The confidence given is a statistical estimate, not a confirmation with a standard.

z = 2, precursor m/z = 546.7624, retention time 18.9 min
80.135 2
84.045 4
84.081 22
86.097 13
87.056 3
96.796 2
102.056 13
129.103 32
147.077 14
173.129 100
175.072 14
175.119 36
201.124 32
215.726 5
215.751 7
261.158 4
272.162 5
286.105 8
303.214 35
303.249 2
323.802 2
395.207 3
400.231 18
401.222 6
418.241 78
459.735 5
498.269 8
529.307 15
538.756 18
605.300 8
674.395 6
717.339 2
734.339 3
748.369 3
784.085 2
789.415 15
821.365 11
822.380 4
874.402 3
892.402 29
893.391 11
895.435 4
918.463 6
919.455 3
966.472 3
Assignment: SIASESQENK [99%]
Mods: none; Calculated mass: 1091.5095 Da; Error: +0.7 ppm; Stretches of unproven order: S1-I2, S6-E8, N9-K10
Assignments: y2 at 261.158, y5 at 605.300, y6 at 734.339, y7 at 821.365, y8 at 892.402, b2 at 201.124, b3 at 272.162, y1-H2O at 129.103, y8-H2O at 874.402, a2 at 173.129, immonium E-H2O at 84.045, immonium K-NH3 at 84.081, immonium L/I at 86.097, immonium N at 87.056, immonium E at 102.056

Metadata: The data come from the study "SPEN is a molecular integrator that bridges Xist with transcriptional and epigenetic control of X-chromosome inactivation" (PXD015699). The sample derives from Mus musculus. The protease used was trypsin. Fragmentation: HCD; instrument: Q Exactive HF-X.